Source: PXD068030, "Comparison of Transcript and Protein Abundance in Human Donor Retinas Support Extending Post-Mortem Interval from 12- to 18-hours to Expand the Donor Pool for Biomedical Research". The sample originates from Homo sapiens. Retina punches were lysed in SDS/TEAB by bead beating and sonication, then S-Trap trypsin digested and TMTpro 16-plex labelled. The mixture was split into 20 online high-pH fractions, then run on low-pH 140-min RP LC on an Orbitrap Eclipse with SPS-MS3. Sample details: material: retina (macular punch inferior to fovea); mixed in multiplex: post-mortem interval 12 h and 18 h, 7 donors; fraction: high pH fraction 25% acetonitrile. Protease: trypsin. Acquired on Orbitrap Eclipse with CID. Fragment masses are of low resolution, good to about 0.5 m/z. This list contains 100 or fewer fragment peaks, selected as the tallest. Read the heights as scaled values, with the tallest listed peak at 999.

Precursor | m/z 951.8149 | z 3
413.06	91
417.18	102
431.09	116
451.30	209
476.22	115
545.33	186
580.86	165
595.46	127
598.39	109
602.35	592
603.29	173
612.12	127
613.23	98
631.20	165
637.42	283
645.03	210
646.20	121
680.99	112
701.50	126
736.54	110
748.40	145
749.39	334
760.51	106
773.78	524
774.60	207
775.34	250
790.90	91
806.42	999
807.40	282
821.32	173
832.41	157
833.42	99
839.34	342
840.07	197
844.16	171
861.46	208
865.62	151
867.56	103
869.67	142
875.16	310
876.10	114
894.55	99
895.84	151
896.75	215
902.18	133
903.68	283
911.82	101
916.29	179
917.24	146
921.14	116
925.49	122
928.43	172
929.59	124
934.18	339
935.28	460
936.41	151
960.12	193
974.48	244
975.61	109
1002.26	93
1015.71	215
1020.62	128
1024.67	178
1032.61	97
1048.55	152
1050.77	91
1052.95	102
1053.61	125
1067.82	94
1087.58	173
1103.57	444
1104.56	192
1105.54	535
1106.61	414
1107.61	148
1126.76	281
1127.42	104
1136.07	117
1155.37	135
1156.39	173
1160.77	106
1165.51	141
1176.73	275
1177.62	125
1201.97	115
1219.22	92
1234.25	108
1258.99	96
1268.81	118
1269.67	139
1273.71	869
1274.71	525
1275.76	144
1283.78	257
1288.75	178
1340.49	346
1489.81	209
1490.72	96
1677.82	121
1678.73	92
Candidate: [TMTpro]-EGAGELLEGISEGMAGLEGFGQELR
Match confidence: 0.99
Competing matches: none
Modifications: a TMTpro tag on the N-terminus | Calculated monoisotopic mass: 2852.4187 Da | Backbone bonds with an ion: 18 of 24 | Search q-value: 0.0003 | Species: Homo sapiens
Explained peaks:
- y3, 417.18
- y4, 545.33
- y5, 602.35
- y5 M+1, 603.29
- b12-H2O 2+, 736.54
- b5, 748.40
- y6, 749.39
- b13 2+, 773.78
- y15 2+, 790.90
- y7, 806.42
- y7 M+1, 807.40
- b14 2+, 839.34
- b6, 861.46
- b15 2+, 875.16
- b16-H2O 2+, 894.55
- b16 2+, 903.68
- y8, 935.28
- y8 M+1, 936.41
- b17 2+, 960.12
- b7, 974.48
- b7 M+1, 975.61
- b18 2+, 1024.67
- y9, 1048.55
- y10-H2O, 1087.58
- b8, 1103.57
- b8 M+1, 1104.56
- y10, 1105.54
- y10 M+1, 1106.61
- b20 2+, 1126.76
- y11, 1176.73
- y11 M+1, 1177.62
- b22 2+, 1219.22
- b10, 1273.71
- b10 M+1, 1274.71
- b23 2+, 1283.78
- b24 2+, 1340.49
- b12, 1489.81
- b12 M+1, 1490.72
- b14, 1677.82
- b14 M+1, 1678.73